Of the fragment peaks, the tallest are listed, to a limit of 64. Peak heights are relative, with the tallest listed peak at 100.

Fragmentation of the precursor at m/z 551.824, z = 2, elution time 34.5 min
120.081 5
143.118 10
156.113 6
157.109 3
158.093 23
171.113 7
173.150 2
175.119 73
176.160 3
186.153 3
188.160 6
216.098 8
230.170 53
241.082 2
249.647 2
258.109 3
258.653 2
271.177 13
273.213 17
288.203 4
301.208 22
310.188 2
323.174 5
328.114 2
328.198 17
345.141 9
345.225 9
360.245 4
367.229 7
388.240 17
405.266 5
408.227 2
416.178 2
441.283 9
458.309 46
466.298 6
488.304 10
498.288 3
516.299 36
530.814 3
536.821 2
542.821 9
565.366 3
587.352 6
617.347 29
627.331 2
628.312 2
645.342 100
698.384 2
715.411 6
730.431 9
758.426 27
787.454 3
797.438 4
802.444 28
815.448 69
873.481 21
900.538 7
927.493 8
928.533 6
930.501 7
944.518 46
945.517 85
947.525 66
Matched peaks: {"b4": 645.342, "y1": 175.119, "b6": 815.448, "cleaved tag": 230.170, "y4": 458.309, "b3": 516.299, "a4": 617.347, "y7": 802.444, "b5": 758.426, "y1-NH3": 158.093, "b1": 301.208, "y3-NH3": 328.198, "b2": 388.240, "a1": 273.213, "y2-NH3": 271.177, "internal-LG-CO": 143.118, "a3": 488.304, "prec-H2O 2+": 542.821, "y4-NH3": 441.283, "y3": 345.225, "internal-SQE": 345.141, "a5": 730.431, "internal-SQ": 216.098, "a7": 900.538, "internal-LG": 171.113, "y6": 715.411, "b7": 928.533, "y5": 587.352, "a2": 360.245, "y2": 288.203, "b6-H2O": 797.438, "b3-H2O": 498.288, "internal-QE": 258.109, "a6": 787.454, "y1-H2O": 157.109, "b4-NH3": 628.312, "y6-NH3": 698.384, "b4-H2O": 627.331}
Sequence: [TMT6plex]-ASQELGLR
Match confidence: confident
Modifications: a TMT 6/10/11-plex tag on the N-terminus
Matched intensity: 70%
Bonds covered: 7 of 7
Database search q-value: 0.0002
Protein match: Serine protease HTRA2, mitochondrial (HtrA2, Q9VFJ3)
Residues: 241-248
Protein's organism: Drosophila melanogaster
Order taken from the database: none

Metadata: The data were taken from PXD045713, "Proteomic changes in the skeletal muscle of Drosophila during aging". Source organism: Drosophila melanogaster. Protein cleavage by trypsin. Acquired on Orbitrap Fusion with HCD.